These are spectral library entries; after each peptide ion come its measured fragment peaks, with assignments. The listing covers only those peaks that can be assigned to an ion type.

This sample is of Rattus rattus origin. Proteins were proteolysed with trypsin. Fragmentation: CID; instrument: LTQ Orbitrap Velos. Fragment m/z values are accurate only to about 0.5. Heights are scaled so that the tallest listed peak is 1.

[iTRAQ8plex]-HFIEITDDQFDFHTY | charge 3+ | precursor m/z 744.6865
<pre>
295.30 <0.16> b2++
351.95 <0.23> b3++
414.41 <0.12> a1
416.42 <1.00> b4++
420.25 <0.15> y3
442.38 <0.48> b1
472.96 <0.38> b5++
523.49 <0.18> b6++
549.32 <0.16> y4-H2O
567.32 <0.21> y4
571.95 <0.13> b7-H2O++
581.02 <0.36> b7++
589.42 <0.29> b2
638.61 <0.43> b8++
664.36 <0.15> y5-H2O
682.43 <0.35> y5
683.45 <0.13> y5 M+1
701.49 <0.20> y11++
702.57 <0.97> b3 or b9++
776.18 <0.28> b10++
811.46 <0.14> y6-H2O
829.44 <0.44> y6
830.50 <0.21> y6 M+1
831.58 <0.49> b4
832.62 <0.20> b4 M+1
833.72 <0.61> b11++
906.91 <0.12> b12++
940.49 <0.13> y7-NH3
944.67 <0.29> b5
945.62 <0.12> b5 M+1
957.48 <0.14> y7
975.72 <0.20> b13++
1072.50 <0.24> y8
1073.52 <0.12> y8 M+1
1187.50 <0.31> y9
1188.47 <0.18> y9 M+1
1288.50 <0.37> y10
1289.52 <0.23> y10 M+1
</pre>
Chance of being right: 0.99

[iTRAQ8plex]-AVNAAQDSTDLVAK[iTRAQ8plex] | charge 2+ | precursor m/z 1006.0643
<pre>
376.27 <0.53> b1
451.37 <0.43> y1
475.32 <0.38> b2
522.34 <0.54> y2
589.36 <0.51> b3
590.31 <0.11> b3 M+1
621.48 <0.15> y3
660.40 <0.43> b4
661.45 <0.09> b4 M+1
731.50 <0.52> b5
732.48 <0.12> b5 M+1
734.53 <0.56> y4
735.60 <0.11> y4 M+1
849.61 <0.12> y5
859.57 <0.38> b6
860.57 <0.09> b6 M+1
950.63 <0.12> y6
951.76 <0.09> y6 M+1
974.57 <1.00> b7
975.54 <0.39> b7 M+1
1037.64 <0.73> y7
1038.67 <0.22> y7 M+1
1061.63 <0.14> b8
1152.64 <0.22> y8
1153.68 <0.09> y8 M+1
1263.70 <0.18> y9-NH3
1277.60 <0.66> b10
1278.58 <0.35> b10 M+1
1280.63 <0.15> y9
1351.70 <0.28> y10
1352.76 <0.18> y10 M+1
1390.69 <0.33> b11
1391.68 <0.15> b11 M+1
1422.73 <0.19> y11
1423.77 <0.10> y11 M+1
1471.74 <0.09> b12-H2O
1489.73 <0.47> b12
1490.70 <0.35> b12 M+1
1536.71 <0.37> y12
1537.74 <0.27> y12 M+1
1560.74 <0.36> b13
1561.73 <0.25> b13 M+1
1635.81 <0.34> y13
1636.84 <0.21> y13 M+1
</pre>
Chance of being right: 0.99

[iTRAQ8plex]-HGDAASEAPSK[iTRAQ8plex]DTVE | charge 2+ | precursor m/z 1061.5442
<pre>
414.38 <0.14> a1
442.41 <0.52> b1
499.36 <0.11> b2
614.35 <0.84> b3
615.38 <0.11> b3 M+1
685.44 <0.33> b4
756.43 <0.49> b5
815.54 <0.10> a6
825.52 <0.33> b6-H2O
830.64 <0.13> b11++
843.64 <0.17> b6
888.01 <1.00> b12++
938.46 <0.23> b13++
954.57 <0.27> b7-H2O
955.57 <0.10> b7-H2O M+1
972.53 <0.89> b7
973.50 <0.27> b7 M+1
982.54 <0.10> y6
988.03 <0.42> b14++
1025.58 <0.24> b8-H2O
1079.65 <0.83> y7
1080.61 <0.18> y7 M+1
1132.72 <0.20> y8-H2O
1150.67 <0.71> y8
1151.60 <0.24> y8 M+1
1209.64 <0.11> b10-H2O
1279.66 <0.17> y9
1366.73 <0.42> y10
1367.82 <0.11> y10 M+1
1437.80 <0.20> y11
1490.86 <0.09> y12-H2O
1508.79 <0.74> y12
1509.77 <0.35> y12 M+1
1680.82 <0.60> y14
1681.77 <0.30> y14 M+1
</pre>
Chance of being right: 0.99